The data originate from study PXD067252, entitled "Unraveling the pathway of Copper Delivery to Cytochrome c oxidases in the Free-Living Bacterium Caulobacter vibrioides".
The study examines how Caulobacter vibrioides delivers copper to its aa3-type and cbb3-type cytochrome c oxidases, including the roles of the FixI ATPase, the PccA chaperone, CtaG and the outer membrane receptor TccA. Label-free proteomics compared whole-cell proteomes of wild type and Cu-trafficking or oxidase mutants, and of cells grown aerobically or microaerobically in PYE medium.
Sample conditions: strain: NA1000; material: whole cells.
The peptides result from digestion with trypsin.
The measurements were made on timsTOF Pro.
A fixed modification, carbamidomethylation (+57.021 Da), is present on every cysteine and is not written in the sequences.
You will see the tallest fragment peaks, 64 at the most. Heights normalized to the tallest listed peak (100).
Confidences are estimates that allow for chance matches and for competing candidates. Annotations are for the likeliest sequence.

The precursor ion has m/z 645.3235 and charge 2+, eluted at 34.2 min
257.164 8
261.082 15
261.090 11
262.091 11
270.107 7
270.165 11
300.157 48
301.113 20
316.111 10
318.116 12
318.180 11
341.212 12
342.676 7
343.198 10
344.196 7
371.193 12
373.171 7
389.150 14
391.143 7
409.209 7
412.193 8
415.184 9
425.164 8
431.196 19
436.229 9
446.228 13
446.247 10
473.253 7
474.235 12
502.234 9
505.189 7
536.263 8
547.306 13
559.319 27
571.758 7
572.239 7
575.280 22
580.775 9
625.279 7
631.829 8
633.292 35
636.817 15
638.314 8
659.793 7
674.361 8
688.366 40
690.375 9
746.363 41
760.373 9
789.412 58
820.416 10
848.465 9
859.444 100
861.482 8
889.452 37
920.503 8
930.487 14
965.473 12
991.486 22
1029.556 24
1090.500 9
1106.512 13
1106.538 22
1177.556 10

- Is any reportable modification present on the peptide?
  None.

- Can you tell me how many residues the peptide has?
  Residue count: 12.

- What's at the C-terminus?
  K = lysine.

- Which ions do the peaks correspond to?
  318.180 -> y3 +NGK | 633.292 -> y6 +DAE | 746.363 -> y7 +I | 859.444 -> y8 +L | 930.487 -> y9 +A | 1029.556 -> y10 +V | 261.090 -> b2 +ME | 431.196 -> b4 +VA | 636.817 -> parent-NH3 2+ | 301.113 -> internal ENG | 316.111 -> internal DAE

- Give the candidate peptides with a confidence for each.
  MEVALIDAENGK
ID confidence: 0.99
Apparently also in the isolation window: LADMATELEAAR/2 at m/z 645.82, with 300.157 -> b3 | 502.234 -> b5 | 559.319 -> y5 | 688.366 -> y6 | 789.412 -> y7 | 991.486 -> y9 | 1106.512 -> y10 | 1177.556 -> y11